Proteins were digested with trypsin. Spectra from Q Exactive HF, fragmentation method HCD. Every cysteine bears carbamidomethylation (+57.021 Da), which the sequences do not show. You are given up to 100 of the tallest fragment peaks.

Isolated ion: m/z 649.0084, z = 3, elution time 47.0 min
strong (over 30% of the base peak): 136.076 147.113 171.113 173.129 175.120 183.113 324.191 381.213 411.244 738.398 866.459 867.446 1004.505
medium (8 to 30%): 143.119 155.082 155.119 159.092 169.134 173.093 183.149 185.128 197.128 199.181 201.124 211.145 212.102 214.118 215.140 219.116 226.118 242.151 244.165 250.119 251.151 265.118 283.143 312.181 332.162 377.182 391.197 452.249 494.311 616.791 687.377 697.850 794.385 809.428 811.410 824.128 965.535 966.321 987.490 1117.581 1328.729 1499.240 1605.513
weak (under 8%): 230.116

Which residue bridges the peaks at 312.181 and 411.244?
For a gap of 99.063, the match is valine (V), with residue mass 99.068.

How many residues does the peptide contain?
17 residues in total.

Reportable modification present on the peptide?
Yes: cyclisation to pyroglutamate on the N-terminus.

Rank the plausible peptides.
1. (pyro)-QVLGAVNYLHENNVVHR | very high

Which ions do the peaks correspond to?
- 136.076: imm. Y
- 143.119: LG-CO internal
- 171.113: LG internal
- 175.120: y1+
- 183.113: a2+
- 214.118: VN internal
- 242.151: LGA internal
- 251.151: LH internal
- 312.181: y2+
- 324.191: b3+
- 377.182: VNY internal
- 381.213: b4+
- 391.197: NYL internal
- 411.244: y3+
- 452.249: b5+
- 697.850: y11++
- 738.398: y6+
- 811.410: y14++
- 867.446: y7+
- 987.490: y8-NH3+
- 1004.505: y8+
- 1117.581: y9+

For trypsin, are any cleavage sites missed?
Missed cleavages: none.